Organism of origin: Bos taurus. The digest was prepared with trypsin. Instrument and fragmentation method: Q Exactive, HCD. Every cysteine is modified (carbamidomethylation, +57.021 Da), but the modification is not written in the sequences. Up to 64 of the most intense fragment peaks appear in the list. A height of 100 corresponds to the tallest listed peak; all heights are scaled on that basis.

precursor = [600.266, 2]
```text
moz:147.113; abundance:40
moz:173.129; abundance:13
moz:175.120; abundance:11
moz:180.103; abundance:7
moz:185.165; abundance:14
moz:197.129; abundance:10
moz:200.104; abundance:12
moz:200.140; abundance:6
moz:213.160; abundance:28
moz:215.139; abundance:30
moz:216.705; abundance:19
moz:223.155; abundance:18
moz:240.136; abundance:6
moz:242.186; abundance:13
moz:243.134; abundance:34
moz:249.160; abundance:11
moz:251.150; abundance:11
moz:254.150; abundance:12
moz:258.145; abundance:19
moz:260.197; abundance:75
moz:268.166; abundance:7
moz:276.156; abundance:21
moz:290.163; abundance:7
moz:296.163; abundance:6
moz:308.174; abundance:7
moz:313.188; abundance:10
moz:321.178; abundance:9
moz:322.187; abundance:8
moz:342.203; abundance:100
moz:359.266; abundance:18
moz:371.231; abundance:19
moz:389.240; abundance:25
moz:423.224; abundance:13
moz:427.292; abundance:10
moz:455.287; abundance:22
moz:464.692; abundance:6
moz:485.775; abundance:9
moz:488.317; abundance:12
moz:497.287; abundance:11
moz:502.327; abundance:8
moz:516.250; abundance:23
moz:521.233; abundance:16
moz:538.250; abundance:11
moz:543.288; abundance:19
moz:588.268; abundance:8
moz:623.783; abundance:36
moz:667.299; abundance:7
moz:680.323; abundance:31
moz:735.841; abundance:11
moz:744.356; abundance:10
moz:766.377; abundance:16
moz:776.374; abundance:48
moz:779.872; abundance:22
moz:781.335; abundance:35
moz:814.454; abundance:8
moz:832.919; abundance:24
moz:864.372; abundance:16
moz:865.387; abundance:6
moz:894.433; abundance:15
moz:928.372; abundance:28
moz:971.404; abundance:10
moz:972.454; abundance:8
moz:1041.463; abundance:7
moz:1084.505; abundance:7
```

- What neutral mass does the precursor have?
  Using (m/z − 1.00728) × 2, the mass is 1198.517 Da.

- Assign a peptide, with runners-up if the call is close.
  ASLM(+15.99)NEDFEK (99%)

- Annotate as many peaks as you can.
  147.113 = y1, 276.156 = y2, 423.224 = y3, 538.250 = y4, 667.299 = y5, 781.335 = y6, 928.372 = y7, 464.692 = y7++, 1041.463 = y8, 521.233 = y8++, 258.145 = y2-H2O, 864.372 = y7-CH4SO, 254.150 = b3-H2O